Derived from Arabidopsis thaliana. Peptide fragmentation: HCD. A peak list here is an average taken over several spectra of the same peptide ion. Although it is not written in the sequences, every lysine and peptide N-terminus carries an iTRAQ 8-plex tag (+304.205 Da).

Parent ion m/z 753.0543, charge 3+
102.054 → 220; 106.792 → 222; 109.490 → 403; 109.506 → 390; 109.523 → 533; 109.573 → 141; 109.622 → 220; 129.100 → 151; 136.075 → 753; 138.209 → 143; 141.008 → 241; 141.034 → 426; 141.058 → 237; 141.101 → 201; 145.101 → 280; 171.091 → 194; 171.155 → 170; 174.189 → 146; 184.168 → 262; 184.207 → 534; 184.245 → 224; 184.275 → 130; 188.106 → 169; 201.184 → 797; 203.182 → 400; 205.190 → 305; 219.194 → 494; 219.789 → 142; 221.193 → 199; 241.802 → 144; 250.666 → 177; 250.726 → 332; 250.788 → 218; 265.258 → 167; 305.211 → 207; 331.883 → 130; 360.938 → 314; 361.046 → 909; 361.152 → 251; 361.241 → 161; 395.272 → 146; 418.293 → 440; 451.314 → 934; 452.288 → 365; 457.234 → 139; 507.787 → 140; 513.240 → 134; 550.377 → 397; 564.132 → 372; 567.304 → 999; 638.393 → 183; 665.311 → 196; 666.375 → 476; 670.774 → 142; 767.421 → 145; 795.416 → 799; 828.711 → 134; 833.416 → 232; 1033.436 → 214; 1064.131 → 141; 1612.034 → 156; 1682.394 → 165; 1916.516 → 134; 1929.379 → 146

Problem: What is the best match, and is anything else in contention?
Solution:
- FDVEVFDSADDYVK (prob. 99%)

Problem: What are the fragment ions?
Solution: 567.304 b2; 451.314 y1; 795.416 b4; 136.075 immonium Y; 666.375 b3; 550.377 y2; 452.288 b1; 102.054 immonium E; 305.211 whole tag; 638.393 a3; 767.421 a4; 507.787 y6²⁺

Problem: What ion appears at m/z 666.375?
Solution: That peak, m/z 666.375, is b3: the first 3 residues (FDV), charge 1+.

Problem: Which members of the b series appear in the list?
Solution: b1, b2, b3 and b4.

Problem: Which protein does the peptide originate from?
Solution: Probable phosphoglucomutase, cytoplasmic 2 (At1g70730, Q9SGC1), residues 190 to 203.

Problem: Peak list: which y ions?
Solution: y1, y2 and y6.